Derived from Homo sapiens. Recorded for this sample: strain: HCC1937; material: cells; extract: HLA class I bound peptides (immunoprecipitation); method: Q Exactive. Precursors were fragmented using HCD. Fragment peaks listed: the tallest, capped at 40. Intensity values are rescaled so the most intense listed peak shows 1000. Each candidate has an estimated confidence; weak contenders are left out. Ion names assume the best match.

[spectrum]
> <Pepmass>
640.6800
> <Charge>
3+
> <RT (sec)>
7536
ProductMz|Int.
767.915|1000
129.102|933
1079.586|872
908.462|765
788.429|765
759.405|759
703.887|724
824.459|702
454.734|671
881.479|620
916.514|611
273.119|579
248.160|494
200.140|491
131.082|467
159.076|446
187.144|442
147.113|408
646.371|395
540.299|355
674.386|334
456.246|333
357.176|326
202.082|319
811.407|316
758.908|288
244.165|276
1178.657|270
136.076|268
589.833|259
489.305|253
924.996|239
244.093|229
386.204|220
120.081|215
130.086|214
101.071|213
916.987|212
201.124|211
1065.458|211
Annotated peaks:
767.915: y14++
129.102: y1-H2O
1079.586: y10
788.429: y8
759.405: y14-NH3++
703.887: y13++
824.459: y15++
881.479: y16++
916.514: y9
273.119: b3
248.160: y2
131.082: a2
159.076: b2
147.113: y1
646.371: y12++
540.299: y10++
674.386: y7
456.246: int. QDLV
357.176: int. LQD
202.082: int. SN
758.908: y14-H2O++
1178.657: y11
136.076: imm Y
589.833: y11++
489.305: y5
924.996: y17++
244.093: int. QD
386.204: b4
130.086: y1-NH3
101.071: imm Q
201.124: y4-NH3++
Suggested sequence: ASNLQDLVYKNGQAGITK
Chance of being right: 99%
PTMs: none | Chemical formula: C83H138N24O28 | Calculated monoisotopic mass: 1919.0112 Da | Precursor error: +3.6 ppm | Explained intensity: 80% | Backbone bonds with an ion: 14 of 17 | Precursor neutral mass: 1919.018 Da | Residues whose order the peaks leave open: G12-Q13, A14-I16